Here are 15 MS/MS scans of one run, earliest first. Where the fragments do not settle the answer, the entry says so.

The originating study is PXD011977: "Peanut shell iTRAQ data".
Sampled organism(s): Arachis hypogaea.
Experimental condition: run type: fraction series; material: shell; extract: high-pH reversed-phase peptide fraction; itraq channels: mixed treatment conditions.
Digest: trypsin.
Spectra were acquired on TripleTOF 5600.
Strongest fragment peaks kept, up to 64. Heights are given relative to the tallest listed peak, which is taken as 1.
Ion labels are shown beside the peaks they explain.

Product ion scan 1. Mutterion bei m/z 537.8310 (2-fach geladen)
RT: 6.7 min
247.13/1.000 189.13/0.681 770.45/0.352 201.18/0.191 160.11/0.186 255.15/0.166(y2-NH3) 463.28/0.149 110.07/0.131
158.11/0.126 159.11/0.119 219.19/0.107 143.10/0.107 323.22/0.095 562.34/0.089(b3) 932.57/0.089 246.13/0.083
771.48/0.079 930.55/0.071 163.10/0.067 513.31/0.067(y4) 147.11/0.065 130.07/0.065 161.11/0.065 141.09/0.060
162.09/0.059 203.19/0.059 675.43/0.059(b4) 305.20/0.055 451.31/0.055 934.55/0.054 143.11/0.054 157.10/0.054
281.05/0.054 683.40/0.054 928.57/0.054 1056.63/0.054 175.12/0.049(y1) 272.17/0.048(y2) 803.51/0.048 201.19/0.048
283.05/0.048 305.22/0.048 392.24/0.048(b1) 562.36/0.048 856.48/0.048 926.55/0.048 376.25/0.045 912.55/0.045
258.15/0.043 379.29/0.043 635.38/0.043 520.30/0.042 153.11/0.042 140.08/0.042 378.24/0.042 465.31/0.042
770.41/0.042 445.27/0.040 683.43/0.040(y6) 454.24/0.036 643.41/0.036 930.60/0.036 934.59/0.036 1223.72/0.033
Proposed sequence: [iTRAQ8plex]-SLGLQPR (confidence 0.55)
Measured neutral mass: 1073.647 Da

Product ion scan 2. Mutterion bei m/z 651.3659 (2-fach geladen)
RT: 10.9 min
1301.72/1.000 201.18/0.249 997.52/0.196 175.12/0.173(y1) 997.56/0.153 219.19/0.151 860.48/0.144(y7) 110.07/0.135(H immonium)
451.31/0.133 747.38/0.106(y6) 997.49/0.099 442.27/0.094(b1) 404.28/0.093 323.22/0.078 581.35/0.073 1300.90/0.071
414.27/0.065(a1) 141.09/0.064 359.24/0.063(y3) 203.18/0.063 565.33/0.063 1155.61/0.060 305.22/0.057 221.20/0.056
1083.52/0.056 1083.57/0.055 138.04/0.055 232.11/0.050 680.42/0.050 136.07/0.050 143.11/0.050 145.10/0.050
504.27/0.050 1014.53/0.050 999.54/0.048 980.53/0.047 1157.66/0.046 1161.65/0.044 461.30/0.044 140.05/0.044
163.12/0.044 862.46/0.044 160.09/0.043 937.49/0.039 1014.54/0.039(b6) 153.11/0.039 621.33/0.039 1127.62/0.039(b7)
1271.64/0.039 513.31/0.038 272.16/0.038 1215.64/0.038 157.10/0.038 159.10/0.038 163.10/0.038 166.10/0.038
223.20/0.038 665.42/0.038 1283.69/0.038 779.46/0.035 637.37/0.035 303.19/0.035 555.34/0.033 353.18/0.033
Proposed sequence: [iTRAQ8plex]-HLC[Carbamidomethyl]VEAIR (confidence 0.55)
Measured neutral mass: 1300.717 Da

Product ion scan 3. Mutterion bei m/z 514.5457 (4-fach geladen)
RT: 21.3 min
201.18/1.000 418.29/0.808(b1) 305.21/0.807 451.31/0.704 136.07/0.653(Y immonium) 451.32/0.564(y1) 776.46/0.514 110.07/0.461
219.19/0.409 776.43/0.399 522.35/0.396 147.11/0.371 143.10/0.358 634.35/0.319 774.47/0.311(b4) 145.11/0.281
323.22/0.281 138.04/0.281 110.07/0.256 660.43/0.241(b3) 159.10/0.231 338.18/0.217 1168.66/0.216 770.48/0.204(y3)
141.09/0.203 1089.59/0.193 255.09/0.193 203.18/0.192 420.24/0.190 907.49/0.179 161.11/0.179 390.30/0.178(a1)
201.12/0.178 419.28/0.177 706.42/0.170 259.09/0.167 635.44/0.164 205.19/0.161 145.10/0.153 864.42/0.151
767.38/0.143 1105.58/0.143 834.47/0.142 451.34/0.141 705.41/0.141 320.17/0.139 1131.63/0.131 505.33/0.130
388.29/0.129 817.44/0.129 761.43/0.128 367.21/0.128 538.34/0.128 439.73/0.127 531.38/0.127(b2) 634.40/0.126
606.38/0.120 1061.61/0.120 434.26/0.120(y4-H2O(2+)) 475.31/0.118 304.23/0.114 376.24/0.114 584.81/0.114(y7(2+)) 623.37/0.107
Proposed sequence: [iTRAQ8plex]-LIENLPEGDYRK[iTRAQ8plex] (confidence 0.70)
Measured neutral mass: 2054.154 Da

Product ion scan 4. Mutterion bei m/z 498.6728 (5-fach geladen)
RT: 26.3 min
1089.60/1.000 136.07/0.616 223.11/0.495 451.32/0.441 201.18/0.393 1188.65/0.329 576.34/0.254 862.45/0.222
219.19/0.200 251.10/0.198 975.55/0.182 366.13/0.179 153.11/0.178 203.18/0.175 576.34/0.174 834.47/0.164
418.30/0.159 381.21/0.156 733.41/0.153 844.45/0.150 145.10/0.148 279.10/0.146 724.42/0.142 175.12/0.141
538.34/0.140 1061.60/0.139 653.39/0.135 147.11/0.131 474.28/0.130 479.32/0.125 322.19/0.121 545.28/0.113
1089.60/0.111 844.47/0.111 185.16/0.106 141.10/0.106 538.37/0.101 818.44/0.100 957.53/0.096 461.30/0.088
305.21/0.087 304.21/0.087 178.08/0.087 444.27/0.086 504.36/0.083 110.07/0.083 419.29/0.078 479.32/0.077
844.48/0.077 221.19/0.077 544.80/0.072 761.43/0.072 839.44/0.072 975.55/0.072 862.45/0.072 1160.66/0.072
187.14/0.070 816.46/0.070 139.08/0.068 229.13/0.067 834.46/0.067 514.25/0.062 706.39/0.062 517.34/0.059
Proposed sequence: not identified
Measured neutral mass: 2488.328 Da

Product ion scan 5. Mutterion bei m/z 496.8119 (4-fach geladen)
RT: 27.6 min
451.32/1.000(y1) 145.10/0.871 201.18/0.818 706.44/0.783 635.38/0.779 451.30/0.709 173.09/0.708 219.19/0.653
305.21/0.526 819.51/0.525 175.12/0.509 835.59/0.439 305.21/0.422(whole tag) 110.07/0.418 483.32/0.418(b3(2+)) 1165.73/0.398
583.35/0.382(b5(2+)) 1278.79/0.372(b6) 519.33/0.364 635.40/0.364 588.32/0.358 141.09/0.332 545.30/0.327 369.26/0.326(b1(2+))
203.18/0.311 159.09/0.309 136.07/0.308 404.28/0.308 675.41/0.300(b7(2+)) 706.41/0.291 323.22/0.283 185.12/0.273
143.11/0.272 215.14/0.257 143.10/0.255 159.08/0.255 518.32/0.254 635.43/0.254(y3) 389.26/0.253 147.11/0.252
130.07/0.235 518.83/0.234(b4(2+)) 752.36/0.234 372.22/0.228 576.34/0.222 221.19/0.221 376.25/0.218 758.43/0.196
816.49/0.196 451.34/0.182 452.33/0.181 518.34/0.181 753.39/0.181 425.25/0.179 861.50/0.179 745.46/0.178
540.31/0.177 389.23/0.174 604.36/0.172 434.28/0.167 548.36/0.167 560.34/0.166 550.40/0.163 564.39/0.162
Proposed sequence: [iTRAQ8plex]-K[iTRAQ8plex]VEAELAALK[iTRAQ8plex] (confidence 0.60)
Measured neutral mass: 1983.218 Da

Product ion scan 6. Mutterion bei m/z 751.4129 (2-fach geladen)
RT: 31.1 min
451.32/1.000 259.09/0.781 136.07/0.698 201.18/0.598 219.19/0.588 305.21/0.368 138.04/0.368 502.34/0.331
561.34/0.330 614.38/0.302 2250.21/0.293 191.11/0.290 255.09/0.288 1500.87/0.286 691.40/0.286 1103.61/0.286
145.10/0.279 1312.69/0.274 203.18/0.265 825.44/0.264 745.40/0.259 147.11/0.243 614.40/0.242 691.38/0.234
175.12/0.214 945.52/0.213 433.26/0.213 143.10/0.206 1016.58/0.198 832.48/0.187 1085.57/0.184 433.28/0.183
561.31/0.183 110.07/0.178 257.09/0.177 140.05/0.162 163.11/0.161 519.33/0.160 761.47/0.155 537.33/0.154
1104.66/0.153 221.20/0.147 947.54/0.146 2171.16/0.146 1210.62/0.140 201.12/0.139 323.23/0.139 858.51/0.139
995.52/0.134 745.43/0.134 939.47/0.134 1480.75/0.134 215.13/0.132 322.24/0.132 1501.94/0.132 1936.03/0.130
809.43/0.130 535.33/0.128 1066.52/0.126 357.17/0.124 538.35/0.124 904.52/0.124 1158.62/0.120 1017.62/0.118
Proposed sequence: no peptide assigned
Measured neutral mass: 1500.811 Da

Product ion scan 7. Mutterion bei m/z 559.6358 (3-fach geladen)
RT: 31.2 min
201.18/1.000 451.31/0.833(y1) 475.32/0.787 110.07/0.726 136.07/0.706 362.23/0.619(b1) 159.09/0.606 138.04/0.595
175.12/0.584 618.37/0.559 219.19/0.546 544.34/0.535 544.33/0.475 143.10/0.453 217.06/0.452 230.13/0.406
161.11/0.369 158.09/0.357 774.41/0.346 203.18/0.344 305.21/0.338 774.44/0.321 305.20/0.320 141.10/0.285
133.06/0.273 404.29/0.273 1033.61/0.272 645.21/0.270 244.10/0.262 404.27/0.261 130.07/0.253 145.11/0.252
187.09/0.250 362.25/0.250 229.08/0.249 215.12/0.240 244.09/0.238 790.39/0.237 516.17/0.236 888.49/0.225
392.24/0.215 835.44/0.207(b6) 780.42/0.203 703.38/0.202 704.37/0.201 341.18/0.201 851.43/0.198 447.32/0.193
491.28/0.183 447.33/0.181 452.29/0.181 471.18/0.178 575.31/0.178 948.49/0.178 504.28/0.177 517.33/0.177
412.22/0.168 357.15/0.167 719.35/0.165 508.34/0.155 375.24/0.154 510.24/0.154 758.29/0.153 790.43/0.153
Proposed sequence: [iTRAQ8plex]-GSELSGFEDK[iTRAQ8plex] (confidence 0.20); [iTRAQ8plex]-GSRGVYMYRAGR (confidence 0.05)
More than one peptide fits the precursor and some of the fragments.
Measured neutral mass: 1675.886 Da

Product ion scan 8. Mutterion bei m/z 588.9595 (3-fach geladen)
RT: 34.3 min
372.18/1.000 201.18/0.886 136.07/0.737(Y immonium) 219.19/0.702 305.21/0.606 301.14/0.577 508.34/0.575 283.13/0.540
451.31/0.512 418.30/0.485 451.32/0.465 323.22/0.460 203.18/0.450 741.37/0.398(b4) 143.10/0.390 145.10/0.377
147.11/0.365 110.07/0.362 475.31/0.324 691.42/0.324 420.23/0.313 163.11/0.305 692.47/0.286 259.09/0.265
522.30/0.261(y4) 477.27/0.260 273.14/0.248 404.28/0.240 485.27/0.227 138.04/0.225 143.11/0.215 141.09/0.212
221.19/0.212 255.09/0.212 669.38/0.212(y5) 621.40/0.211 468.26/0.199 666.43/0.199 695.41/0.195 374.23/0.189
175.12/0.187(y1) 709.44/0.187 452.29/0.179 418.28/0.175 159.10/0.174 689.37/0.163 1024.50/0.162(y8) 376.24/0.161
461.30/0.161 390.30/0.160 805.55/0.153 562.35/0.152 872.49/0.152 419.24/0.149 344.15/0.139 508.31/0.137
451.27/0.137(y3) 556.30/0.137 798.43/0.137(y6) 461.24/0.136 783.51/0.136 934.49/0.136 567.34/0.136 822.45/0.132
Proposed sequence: [iTRAQ8plex]-SSFDPEEFALYR (confidence 0.75)
Measured neutral mass: 1763.857 Da

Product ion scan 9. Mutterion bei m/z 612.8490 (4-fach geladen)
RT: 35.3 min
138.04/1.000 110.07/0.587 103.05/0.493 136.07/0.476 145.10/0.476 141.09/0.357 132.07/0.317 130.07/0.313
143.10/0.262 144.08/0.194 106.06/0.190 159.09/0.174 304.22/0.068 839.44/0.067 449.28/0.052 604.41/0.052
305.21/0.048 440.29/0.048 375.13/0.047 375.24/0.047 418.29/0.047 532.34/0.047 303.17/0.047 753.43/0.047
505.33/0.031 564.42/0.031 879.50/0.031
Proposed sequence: unassigned
Measured neutral mass: 2447.367 Da

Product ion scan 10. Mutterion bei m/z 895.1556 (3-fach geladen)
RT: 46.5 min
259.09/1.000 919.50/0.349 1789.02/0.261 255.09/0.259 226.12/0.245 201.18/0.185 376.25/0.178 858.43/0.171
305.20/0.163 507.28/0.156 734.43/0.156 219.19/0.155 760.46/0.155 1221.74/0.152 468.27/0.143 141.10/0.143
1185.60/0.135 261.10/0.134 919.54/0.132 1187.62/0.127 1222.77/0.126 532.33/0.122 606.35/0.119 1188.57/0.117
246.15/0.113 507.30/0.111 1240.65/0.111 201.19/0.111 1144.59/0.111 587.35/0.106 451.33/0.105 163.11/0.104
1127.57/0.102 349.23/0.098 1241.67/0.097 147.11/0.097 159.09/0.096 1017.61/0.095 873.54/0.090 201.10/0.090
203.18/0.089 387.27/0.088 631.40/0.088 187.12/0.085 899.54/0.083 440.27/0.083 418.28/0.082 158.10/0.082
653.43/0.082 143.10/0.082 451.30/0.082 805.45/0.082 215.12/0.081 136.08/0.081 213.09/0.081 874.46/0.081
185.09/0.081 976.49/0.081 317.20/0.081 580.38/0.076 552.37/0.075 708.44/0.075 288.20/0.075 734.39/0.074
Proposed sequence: no peptide assigned
Measured neutral mass: 2682.445 Da

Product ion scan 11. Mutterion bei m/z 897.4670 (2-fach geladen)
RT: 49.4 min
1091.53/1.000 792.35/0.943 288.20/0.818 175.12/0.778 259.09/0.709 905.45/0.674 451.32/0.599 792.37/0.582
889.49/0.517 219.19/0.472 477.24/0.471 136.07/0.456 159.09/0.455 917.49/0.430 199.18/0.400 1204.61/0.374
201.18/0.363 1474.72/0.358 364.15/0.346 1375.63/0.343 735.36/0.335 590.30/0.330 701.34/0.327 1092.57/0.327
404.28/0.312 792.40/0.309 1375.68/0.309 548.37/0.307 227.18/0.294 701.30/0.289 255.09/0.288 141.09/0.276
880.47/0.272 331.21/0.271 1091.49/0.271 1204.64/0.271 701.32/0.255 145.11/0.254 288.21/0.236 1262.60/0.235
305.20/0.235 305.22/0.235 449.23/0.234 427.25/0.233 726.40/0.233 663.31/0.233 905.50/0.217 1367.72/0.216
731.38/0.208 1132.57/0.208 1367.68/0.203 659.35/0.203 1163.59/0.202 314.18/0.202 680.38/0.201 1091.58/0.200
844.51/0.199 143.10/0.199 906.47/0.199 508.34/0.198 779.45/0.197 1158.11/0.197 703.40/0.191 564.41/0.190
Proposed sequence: no confident match
Measured neutral mass: 1792.919 Da

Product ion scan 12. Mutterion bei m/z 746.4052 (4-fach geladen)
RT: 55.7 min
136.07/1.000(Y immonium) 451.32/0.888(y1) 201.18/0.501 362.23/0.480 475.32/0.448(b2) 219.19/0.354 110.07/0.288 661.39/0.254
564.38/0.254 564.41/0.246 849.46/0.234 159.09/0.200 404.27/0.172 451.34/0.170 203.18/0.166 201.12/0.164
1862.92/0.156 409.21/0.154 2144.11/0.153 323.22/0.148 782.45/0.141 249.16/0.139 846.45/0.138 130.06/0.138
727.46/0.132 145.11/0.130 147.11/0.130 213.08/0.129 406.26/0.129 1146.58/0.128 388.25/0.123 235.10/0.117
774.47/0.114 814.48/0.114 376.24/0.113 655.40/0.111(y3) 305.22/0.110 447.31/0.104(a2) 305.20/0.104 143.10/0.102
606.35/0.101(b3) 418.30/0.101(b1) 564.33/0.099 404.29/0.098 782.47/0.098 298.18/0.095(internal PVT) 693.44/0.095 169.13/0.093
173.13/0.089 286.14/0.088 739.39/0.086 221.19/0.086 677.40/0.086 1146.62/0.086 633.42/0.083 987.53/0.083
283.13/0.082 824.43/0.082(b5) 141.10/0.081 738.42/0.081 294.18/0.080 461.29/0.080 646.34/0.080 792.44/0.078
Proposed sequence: [iTRAQ8plex]-LGMMSYFQADGEVVPVTVVGFK[iTRAQ8plex] (confidence 0.40)
Measured neutral mass: 2981.592 Da

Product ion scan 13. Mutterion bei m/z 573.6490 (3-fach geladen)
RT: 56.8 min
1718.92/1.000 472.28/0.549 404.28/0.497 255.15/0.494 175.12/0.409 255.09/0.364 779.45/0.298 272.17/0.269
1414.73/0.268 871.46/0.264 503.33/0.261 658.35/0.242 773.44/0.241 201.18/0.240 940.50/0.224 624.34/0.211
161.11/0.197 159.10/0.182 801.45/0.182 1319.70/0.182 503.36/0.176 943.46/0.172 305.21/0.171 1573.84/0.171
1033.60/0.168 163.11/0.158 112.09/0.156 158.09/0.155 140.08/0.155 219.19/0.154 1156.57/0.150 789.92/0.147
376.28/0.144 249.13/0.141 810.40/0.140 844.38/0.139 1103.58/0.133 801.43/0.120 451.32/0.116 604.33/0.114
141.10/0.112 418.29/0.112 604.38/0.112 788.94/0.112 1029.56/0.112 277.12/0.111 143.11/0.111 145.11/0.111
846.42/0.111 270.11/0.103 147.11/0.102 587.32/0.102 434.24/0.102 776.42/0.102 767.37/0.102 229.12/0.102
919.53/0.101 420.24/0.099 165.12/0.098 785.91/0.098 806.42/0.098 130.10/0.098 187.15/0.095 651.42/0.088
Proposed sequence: unknown
Measured neutral mass: 1717.925 Da

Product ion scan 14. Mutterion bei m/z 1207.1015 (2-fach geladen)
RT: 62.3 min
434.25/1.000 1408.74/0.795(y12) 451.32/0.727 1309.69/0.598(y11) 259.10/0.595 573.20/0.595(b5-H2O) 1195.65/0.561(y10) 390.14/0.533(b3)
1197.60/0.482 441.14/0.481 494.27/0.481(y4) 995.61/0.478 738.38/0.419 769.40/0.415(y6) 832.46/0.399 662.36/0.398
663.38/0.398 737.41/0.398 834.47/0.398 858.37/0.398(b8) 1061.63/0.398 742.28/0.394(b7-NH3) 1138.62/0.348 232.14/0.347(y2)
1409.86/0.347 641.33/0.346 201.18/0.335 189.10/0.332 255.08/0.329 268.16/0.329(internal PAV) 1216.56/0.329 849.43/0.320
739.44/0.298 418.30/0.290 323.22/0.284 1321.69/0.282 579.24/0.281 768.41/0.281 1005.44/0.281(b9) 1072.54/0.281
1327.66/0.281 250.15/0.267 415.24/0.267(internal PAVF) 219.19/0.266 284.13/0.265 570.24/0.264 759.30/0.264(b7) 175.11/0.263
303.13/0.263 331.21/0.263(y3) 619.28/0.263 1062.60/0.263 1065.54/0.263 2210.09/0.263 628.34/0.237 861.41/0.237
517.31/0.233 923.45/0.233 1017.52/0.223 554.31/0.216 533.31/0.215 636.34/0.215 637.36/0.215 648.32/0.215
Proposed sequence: [Acetyl]-MDTSNPAVFVNAELLQFYVGR (confidence 0.95)
Molecular formula: C109H165N27O33S; Bonds covered: 10 of 20; Measured neutral mass: 2412.188 Da

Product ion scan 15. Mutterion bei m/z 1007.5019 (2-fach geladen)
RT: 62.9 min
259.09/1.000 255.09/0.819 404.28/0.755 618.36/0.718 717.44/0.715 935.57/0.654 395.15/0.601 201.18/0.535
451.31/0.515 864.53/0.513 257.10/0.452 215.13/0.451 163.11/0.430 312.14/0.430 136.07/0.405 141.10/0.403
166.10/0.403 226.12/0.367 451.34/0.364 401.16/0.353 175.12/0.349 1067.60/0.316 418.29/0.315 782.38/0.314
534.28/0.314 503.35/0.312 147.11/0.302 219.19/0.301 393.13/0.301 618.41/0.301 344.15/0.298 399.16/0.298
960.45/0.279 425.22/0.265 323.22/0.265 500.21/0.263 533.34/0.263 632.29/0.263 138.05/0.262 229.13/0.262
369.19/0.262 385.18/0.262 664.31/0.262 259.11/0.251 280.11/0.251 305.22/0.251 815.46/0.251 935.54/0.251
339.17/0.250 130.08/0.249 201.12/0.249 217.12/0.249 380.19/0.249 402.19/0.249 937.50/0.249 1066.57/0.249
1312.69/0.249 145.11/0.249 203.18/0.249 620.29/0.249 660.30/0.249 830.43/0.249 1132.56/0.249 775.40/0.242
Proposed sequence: no confident match
Measured neutral mass: 2012.989 Da